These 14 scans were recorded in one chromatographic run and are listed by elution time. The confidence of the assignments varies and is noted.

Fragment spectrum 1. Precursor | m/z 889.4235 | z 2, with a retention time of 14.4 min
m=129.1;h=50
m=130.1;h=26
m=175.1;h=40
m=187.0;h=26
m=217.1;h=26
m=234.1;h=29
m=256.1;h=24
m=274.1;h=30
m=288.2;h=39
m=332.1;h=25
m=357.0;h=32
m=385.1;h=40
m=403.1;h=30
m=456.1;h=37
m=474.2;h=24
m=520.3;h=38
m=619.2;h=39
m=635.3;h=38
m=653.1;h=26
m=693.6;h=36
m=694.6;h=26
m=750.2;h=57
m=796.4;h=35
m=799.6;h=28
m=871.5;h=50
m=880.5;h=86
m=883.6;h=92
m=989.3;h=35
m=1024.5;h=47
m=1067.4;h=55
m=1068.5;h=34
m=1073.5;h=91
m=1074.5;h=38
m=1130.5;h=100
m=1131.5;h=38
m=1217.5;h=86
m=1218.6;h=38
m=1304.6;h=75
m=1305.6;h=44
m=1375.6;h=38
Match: ADSEASSGPLLDDKASSK
Probability correct: 99%
Alternatives: none close
Molecular formula: C72H120N20O32
Assigned peaks: {"234.1": "y2", "520.3": "y5", "635.3": "y6", "750.2": "y7", "1073.5": "y10", "1130.5": "y11", "1217.5": "y12", "1304.6": "y13", "653.1": "y13^2", "1375.6": "y14", "796.4": "y16^2", "187.0": "b2", "274.1": "b3", "403.1": "b4", "474.2": "b5", "129.1": "y1-H2O", "217.1": "y2-NH3", "256.1": "b3-H2O", "385.1": "b4-H2O", "456.1": "b5-H2O", "880.5": "precursor-H2O^2", "1074.5": "y10 M+1", "1131.5": "y11 M+1", "1218.6": "y12 M+1", "1305.6": "y13 M+1"}

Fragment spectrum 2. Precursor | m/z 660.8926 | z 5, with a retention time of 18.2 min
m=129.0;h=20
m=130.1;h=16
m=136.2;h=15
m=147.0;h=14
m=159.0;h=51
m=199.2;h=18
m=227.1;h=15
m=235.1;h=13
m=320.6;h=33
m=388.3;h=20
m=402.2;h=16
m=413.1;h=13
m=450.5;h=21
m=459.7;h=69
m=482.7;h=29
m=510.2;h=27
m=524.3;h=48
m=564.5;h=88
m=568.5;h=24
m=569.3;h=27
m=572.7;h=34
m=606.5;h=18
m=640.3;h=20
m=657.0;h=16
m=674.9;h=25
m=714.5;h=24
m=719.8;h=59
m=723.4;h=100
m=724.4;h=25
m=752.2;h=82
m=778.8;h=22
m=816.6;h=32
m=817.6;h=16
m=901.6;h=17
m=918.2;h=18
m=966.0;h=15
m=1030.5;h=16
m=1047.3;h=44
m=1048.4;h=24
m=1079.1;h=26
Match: HSYHDYDEPPEEGLWPHDEGGPGRHTSAK
Probability correct: 99%
Alternatives: none close
Molecular formula: C144H198N42O49
Assigned peaks: {"147.0": "y1", "606.5": "y12^2", "674.9": "y13^2", "723.4": "y14^2", "482.7": "y14^3", "816.6": "y15^2", "901.6": "y17^2", "1030.5": "y19^2", "1079.1": "y20^2", "719.8": "y20^3", "752.2": "y21^3", "640.3": "b5", "320.6": "b5^2", "402.2": "b6^2", "918.2": "b7", "459.7": "b7^2", "1047.3": "b8", "524.3": "b8^2", "572.7": "b9^2", "129.0": "y1-H2O", "388.3": "b3 or y4-H2O", "778.8": "b13^2 or b19^3", "966.0": "y18^2 or b25^3", "136.2": "imm(Y)", "159.0": "imm(W)", "1048.4": "b8 M+1"}

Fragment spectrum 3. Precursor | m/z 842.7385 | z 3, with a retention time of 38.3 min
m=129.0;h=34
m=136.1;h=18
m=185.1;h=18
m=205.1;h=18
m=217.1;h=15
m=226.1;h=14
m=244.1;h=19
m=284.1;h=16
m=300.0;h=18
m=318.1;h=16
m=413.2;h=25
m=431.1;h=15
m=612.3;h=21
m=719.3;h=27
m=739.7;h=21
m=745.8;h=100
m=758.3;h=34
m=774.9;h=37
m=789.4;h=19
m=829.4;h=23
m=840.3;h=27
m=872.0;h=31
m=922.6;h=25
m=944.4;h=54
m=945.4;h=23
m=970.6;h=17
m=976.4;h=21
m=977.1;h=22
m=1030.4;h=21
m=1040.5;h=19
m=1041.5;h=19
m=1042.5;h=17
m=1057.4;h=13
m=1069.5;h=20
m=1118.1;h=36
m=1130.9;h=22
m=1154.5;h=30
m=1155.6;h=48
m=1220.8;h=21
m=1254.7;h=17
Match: GFSPGEGTSEGNSVYLPKPSTSEAK
Probability correct: 90%
Alternatives: none close
Molecular formula: C109H168N28O41
Assigned peaks: {"719.3": "y7", "944.4": "y9", "1057.4": "y10", "1220.8": "y11", "789.4": "y15^2", "976.4": "y19^2", "1069.5": "y21^2", "1118.1": "y22^2", "745.8": "y22^3", "774.9": "y23^3", "205.1": "b2", "840.3": "b17^2", "129.0": "y1-H2O", "829.4": "y8-H2O", "1040.5": "y10-NH3", "136.1": "imm(Y)", "945.4": "y9 M+1"}

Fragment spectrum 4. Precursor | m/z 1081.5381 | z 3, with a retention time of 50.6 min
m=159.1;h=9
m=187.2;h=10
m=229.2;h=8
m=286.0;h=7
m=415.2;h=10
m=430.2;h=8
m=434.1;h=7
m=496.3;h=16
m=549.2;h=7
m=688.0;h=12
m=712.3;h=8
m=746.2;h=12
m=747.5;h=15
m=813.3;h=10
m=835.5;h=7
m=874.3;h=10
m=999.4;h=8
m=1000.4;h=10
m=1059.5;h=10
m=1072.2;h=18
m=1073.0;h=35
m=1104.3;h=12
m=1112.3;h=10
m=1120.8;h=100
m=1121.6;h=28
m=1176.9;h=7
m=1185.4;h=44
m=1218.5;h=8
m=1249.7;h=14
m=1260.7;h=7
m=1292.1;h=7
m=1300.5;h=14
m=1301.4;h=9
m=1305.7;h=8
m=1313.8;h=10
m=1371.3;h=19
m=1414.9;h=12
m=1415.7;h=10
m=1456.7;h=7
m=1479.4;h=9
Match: SVVESDQEEPPGLEAAETPSAQPPQPLQRR
Probability correct: 90%
Alternatives: none close
Molecular formula: C137H220N40O51
Assigned peaks: {"496.3": "y8^2", "688.0": "y12^2", "1072.2": "y20^2", "1120.8": "y21^2", "747.5": "y21^3", "1185.4": "y22^2", "1249.7": "y23^2", "1313.8": "y24^2", "1371.3": "y25^2", "1414.9": "y26^2", "1479.4": "y27^2", "187.2": "b2", "286.0": "b3", "415.2": "b4", "1456.7": "b28^2", "1260.7": "y11-NH3", "159.1": "a2", "874.3": "b8 or y16^2"}

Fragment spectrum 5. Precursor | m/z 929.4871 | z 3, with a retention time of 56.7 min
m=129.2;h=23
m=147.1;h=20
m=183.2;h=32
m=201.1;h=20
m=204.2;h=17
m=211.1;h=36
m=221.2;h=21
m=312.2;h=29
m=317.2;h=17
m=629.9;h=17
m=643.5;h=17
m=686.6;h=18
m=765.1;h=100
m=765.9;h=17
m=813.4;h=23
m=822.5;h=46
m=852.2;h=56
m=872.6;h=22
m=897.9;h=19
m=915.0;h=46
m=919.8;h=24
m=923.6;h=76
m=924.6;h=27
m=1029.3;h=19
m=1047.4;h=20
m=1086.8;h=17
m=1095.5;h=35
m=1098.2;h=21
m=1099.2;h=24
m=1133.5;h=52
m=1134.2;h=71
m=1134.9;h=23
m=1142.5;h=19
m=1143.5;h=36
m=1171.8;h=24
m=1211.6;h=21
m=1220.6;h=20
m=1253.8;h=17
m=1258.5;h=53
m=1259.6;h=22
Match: SGAPPVRSIYDDISSPGLGSTPLTSRR
Probability correct: 60%
Alternatives: something else 40%
Assigned peaks: {"765.1": "y15^2", "822.5": "y16^2", "1143.5": "b11", "1258.5": "b12", "629.9": "b12^2", "686.6": "b13^2", "1029.3": "b21^2", "1134.9": "b23^2", "897.9": "b18-H2O^2", "923.6": "precursor-H2O^3", "1259.6": "b12 M+1"}

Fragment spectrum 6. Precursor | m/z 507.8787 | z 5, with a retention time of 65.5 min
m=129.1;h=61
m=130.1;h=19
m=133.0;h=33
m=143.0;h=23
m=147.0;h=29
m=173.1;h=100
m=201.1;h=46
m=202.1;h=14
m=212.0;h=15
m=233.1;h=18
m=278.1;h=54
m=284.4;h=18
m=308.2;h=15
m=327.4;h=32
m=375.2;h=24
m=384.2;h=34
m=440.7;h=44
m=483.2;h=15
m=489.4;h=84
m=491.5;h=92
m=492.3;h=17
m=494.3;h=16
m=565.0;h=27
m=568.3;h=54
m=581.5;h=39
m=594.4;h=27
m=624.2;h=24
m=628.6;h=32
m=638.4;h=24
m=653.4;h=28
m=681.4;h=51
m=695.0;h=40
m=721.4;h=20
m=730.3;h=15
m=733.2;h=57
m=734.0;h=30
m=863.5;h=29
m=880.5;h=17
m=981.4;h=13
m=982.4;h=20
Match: ALRLNLIGDKLQWFHSHLDMK
Probability correct: 90%
Alternatives: none close
Molecular formula: C116H183N33O29S
Assigned peaks: {"147.0": "y1", "278.1": "y2", "730.3": "y6", "721.4": "y11^2", "581.5": "y14^3", "695.0": "y17^3", "568.3": "b5", "681.4": "b6", "129.1": "y1-H2O", "375.2": "y3-H2O", "653.4": "a6"}

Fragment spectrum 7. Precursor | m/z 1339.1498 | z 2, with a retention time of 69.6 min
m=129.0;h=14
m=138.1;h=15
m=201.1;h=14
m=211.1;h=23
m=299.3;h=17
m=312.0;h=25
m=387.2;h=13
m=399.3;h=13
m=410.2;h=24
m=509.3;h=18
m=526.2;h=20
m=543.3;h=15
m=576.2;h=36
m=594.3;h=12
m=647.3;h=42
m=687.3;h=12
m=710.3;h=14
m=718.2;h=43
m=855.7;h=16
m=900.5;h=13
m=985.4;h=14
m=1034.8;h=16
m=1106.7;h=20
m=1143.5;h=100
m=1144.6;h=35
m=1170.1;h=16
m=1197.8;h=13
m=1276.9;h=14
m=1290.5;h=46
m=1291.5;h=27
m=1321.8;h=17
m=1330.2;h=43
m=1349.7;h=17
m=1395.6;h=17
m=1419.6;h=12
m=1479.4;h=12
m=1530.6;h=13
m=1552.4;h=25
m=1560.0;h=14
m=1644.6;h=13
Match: QGIQVNSQFQQEFPSLQAAGDQEK
Probability correct: 90%
Alternatives: none close
Molecular formula: C115H177N33O41
Assigned peaks: {"576.2": "y5", "647.3": "y6", "718.2": "y7", "1143.5": "y11", "1290.5": "y12", "1419.6": "y13", "299.3": "b3", "526.2": "b5", "129.0": "y1-H2O", "387.2": "y3-NH3", "1530.6": "y14-NH3", "410.2": "b4-NH3", "509.3": "b5-NH3", "985.4": "b9-NH3", "399.3": "a4", "710.3": "b7-NH3 or y13^2", "1330.2": "precursor-H2O^2", "1144.6": "y11 M+1", "1291.5": "y12 M+1"}

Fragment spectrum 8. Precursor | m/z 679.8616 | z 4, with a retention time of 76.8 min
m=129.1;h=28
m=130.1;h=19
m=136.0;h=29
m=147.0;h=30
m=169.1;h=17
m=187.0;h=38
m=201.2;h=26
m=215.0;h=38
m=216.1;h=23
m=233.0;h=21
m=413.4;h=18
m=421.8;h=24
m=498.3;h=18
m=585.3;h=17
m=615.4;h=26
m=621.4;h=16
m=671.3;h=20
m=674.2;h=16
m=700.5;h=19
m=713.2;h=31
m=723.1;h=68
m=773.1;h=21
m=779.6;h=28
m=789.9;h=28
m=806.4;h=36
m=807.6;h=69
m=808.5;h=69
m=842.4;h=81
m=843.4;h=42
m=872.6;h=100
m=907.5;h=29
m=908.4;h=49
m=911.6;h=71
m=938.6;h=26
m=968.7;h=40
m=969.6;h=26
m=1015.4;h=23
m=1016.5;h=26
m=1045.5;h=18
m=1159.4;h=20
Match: LRDISQEMEGLSQALSQKELEIAK
Probability correct: 99%
Alternatives: none close
Molecular formula: C115H198N32O41S
Assigned peaks: {"147.0": "y1", "1045.5": "y9", "615.4": "y11^2", "723.1": "y13^2", "779.6": "y14^2", "808.5": "y15^2", "872.6": "y16^2", "136.0": "b2^2", "498.3": "b4", "585.3": "b5", "713.2": "b6", "842.4": "b7", "421.8": "b7^2", "1159.4": "b10", "129.1": "y1-H2O", "201.2": "y2-NH3", "843.4": "b7 M+1"}

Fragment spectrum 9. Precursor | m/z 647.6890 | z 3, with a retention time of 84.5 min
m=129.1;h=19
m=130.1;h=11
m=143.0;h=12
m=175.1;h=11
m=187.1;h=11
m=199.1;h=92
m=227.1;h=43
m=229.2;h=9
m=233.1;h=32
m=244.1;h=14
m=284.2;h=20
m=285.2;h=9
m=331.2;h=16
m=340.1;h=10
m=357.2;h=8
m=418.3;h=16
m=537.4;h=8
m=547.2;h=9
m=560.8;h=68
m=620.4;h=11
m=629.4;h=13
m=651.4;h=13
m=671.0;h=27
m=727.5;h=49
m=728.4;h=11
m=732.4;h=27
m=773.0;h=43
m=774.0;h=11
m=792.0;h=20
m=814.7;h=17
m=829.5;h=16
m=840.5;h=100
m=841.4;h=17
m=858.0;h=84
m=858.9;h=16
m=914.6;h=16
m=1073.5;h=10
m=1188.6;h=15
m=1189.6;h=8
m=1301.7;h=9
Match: LLGLNELDDLLGKESPSK
Probability correct: 99%
Alternatives: none close
Molecular formula: C85H145N21O30
Assigned peaks: {"331.2": "y3", "418.3": "y4", "547.2": "y5", "732.4": "y7", "1073.5": "y10", "537.4": "y10^2", "1188.6": "y11", "1301.7": "y12", "651.4": "y12^2", "773.0": "y14^2", "829.5": "y15^2", "858.0": "y16^2", "914.6": "y17^2", "227.1": "b2", "284.2": "b3", "129.1": "y1-H2O", "199.1": "a2", "840.5": "a8", "1189.6": "y11 M+1"}

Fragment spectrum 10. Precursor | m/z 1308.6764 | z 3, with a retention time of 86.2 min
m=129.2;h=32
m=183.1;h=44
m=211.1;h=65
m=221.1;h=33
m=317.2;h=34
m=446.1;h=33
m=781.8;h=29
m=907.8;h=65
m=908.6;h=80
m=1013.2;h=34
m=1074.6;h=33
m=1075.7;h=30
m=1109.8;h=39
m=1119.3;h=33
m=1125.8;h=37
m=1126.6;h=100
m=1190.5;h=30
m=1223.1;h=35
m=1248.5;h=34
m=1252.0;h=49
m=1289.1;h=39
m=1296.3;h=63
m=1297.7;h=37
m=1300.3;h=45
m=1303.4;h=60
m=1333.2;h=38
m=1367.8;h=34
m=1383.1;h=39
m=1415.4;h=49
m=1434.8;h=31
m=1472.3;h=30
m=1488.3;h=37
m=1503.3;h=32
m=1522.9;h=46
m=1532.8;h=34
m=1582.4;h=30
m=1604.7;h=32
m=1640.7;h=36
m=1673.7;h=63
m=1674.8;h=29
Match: TASSSTEPSVSRQLLEPEPIPLSKEADSWEIIEGLK
Probability correct: 90%
Alternatives: none close
Molecular formula: C172H279N43O61
Assigned peaks: {"317.2": "y3", "446.1": "y4", "1074.6": "y9", "1604.7": "y14", "1013.2": "y18^2", "1367.8": "y24^2", "1582.4": "y28^2", "1190.5": "b12", "1673.7": "b16", "129.2": "y1-H2O", "1674.8": "b16 M+1"}

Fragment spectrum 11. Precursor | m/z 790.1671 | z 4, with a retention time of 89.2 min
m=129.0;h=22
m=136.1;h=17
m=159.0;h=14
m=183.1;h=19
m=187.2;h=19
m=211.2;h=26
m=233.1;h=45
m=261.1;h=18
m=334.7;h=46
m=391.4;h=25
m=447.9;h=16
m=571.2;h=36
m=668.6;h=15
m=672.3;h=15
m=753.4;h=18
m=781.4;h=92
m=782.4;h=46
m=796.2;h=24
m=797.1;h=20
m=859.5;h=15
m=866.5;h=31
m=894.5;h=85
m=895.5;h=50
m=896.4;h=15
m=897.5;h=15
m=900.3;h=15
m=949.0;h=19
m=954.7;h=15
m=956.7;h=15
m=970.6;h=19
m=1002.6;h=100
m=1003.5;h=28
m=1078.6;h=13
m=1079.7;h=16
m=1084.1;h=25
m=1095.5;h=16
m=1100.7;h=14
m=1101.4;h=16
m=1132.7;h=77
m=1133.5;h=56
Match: RFPVAPLIPYPLITKEDINAIEM[+15.9949]EEDK
Probability correct: 90%
Alternatives: none close
Molecular formula: C144H229N33O44S
Assigned peaks: {"796.2": "y6", "1002.6": "y17^2", "668.6": "y17^3", "1084.1": "y18^2", "1132.7": "y19^2", "571.2": "b5", "334.7": "b6^2", "781.4": "b7", "391.4": "b7^2", "894.5": "b8", "447.9": "b8^2", "753.4": "a7", "866.5": "a8", "129.0": "a1 or y1-H2O", "136.1": "imm(Y)", "782.4": "b7 M+1", "895.5": "b8 M+1"}

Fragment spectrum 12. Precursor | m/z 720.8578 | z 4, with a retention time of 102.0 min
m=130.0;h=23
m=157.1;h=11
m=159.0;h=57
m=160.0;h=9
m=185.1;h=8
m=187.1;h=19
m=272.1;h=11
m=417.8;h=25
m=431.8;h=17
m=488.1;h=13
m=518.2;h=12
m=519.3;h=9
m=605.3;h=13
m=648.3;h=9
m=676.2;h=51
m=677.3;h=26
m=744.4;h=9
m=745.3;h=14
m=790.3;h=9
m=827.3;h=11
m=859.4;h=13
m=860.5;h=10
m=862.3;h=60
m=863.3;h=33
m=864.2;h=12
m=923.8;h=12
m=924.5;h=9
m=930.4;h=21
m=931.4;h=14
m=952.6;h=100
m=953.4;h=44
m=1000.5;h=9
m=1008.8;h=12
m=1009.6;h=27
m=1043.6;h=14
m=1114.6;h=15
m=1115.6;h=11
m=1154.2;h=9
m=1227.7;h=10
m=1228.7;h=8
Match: AYRDVAWLGDCDQGCLALADLLGWKK
Probability correct: 90%
Alternatives: none close
Molecular formula: C129H198N34O37S2
Assigned peaks: {"518.2": "y4", "744.4": "y6", "859.4": "y7", "930.4": "y8", "1043.6": "y9", "1114.6": "y10", "1227.7": "y11", "605.3": "b5", "676.2": "b6", "862.3": "b7", "431.8": "b7^2", "827.3": "b15^2", "130.0": "y1-NH3", "648.3": "a6", "488.1": "b4-H2O or b8^2", "159.0": "imm(W)", "677.3": "b6 M+1", "863.3": "b7 M+1", "931.4": "y8 M+1", "1115.6": "y10 M+1", "1228.7": "y11 M+1"}

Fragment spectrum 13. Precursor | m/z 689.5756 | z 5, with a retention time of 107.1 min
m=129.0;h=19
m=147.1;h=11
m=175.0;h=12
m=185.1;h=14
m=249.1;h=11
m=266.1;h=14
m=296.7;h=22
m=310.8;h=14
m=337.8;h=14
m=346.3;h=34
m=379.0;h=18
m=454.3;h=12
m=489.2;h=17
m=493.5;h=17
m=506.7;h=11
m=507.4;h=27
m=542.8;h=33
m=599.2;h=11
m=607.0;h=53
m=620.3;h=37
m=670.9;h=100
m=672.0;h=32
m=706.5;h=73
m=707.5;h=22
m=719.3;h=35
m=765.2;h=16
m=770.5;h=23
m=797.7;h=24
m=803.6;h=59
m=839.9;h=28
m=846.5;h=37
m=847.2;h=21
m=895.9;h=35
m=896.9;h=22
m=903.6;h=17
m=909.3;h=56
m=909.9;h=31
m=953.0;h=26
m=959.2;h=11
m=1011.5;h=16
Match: LQHQLVSTEDALRDALNQAQQVERLVEALR
Probability correct: 99%
Alternatives: none close
Molecular formula: C146H247N47O49
Assigned peaks: {"175.0": "y1", "493.5": "y8^2", "542.8": "y9^2", "607.0": "y10^2", "670.9": "y11^2", "706.5": "y12^2", "770.5": "y13^2", "765.2": "y20^3", "803.6": "y21^3", "846.5": "y22^3", "909.3": "y24^3", "379.0": "b3", "507.4": "b4", "620.3": "b5", "310.8": "b5^2", "719.3": "b6", "454.3": "b8^2", "839.9": "b15^2", "895.9": "b16^2", "953.0": "b17^2", "489.2": "b4-H2O"}

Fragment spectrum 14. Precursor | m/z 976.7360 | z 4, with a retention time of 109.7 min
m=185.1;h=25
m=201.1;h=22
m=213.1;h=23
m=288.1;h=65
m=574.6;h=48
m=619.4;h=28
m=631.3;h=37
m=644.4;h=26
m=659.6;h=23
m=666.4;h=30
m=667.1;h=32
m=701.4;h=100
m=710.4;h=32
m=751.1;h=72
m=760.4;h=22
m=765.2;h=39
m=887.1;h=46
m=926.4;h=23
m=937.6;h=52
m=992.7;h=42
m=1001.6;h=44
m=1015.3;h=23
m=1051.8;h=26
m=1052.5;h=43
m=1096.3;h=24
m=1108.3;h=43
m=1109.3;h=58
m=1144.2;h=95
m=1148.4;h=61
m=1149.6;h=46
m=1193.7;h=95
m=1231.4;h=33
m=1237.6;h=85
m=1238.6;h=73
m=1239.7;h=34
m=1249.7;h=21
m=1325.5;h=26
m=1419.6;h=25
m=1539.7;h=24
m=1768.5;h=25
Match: VENHYDFQDIASVVALTQTYATAEPFIDAKYDIR
Probability correct: 90%
Alternatives: none close
Molecular formula: C177H263N43O57
Assigned peaks: {"288.1": "y2", "765.2": "y6", "1237.6": "y10", "619.4": "y10^2", "887.1": "y15^2", "937.6": "y16^2", "1001.6": "y17^2", "1052.5": "y18^2", "1108.3": "y19^2", "1144.2": "y20^2", "1193.7": "y21^2", "574.6": "b9^2", "631.3": "b10^2", "667.1": "b11^2", "1419.6": "b12", "710.4": "b12^2", "1015.3": "b8-H2O", "201.1": "a2", "1148.4": "b9 or b20^2", "1325.5": "b24-H2O^2 or b24-NH3^2", "1238.6": "y10 M+1"}

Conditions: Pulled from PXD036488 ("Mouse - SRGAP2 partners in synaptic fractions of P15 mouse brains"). Organism of origin: Mus musculus. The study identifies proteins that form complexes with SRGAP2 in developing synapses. Experimental condition: strain: Swiss; material: brain synaptic membrane fraction; time: postnatal day 15; extract: co-immunoprecipitation, on-bead tryptic digest. The digestion used trypsin. MS2 spectra: HCD, acquired on Orbitrap Fusion. Fragment m/z values are accurate only to about 0.5.